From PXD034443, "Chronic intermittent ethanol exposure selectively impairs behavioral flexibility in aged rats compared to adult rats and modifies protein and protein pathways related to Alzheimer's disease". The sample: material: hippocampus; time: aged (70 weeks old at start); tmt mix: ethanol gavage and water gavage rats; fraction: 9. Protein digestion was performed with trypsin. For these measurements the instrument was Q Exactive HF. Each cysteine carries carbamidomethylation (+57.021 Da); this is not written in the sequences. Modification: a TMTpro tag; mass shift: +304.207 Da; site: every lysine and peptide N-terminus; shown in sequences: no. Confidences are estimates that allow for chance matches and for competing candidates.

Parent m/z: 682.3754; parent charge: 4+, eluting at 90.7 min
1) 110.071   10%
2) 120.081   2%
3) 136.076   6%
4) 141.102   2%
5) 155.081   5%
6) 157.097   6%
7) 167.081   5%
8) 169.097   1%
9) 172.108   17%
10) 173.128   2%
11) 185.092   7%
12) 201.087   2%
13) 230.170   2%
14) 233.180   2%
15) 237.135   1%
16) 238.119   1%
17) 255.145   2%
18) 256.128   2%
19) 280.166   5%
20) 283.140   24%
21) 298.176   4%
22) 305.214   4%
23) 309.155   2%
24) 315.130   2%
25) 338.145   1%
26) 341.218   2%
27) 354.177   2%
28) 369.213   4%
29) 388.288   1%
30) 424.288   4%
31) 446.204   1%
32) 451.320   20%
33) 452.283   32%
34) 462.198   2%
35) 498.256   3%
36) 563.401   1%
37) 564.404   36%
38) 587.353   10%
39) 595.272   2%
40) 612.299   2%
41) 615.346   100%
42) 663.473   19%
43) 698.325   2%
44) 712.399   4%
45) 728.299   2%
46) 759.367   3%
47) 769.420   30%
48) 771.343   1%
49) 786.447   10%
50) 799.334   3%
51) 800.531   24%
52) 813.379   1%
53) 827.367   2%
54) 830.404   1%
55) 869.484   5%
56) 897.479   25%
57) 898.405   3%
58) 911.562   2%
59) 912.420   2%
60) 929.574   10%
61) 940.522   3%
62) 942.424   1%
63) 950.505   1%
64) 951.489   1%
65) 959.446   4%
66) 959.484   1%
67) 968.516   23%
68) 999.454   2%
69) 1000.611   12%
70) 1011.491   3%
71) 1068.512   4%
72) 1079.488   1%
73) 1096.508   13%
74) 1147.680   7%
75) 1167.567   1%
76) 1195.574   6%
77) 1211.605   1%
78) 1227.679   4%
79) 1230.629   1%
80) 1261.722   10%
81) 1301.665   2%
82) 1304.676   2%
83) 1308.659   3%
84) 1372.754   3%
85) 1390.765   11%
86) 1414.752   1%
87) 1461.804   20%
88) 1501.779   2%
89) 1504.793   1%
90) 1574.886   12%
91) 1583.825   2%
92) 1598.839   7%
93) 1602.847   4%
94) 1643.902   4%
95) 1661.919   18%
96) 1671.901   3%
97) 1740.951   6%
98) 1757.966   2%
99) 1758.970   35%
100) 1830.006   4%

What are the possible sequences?
FYPGQAPSLAENFAEHVLK
Estimated confidence: very strong, 99%

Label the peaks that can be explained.
451.32: y1; 564.40: y2; 663.47: y3; 800.53: y4; 929.57: y5; 1000.61: y6; 1147.68: y7; 1261.72: y8; 1390.77: y9; 1461.80: y10; 1574.89: y11; 1661.92: y12; 1758.97: y13; 1830.01: y14; 452.28: b1; 615.35: b2; 712.40: b3; 769.42: b4; 897.48: b5; 968.52: b6; 911.56: y5-H2O; 1372.75: y9-H2O; 1643.90: y12-H2O; 1740.95: y13-H2O; 950.51: b6-H2O; 951.49: b6-NH3; 424.29: a1; 587.35: a2; 869.48: a5; 940.52: a6; 141.10: int. AP-CO; 155.08: int. PG; 157.10: int. PS-CO; 167.08: int. PS-H2O; 169.10: int. AP; 185.09: int. PS; 201.09: int. AE; 237.14: int. HV; 238.12: int. APS-H2O; 256.13: int. APS; 280.17: int. PSL-H2O; 283.14: int. PGQ; 298.18: int. PSL; 315.13: int. AEN; 338.15: int. AEH; 354.18: int. PGQA; 369.21: int. APSL; 446.20: int. YPGQ; 462.20: int. AENF; 498.26: int. PSLAE; 612.30: int. PSLAEN; 110.07: Imm-H; 120.08: Imm-F; 136.08: Imm-Y; 305.21: tag ion

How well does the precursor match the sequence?
The calculated m/z is 682.3754, so the error is 0.0 ppm.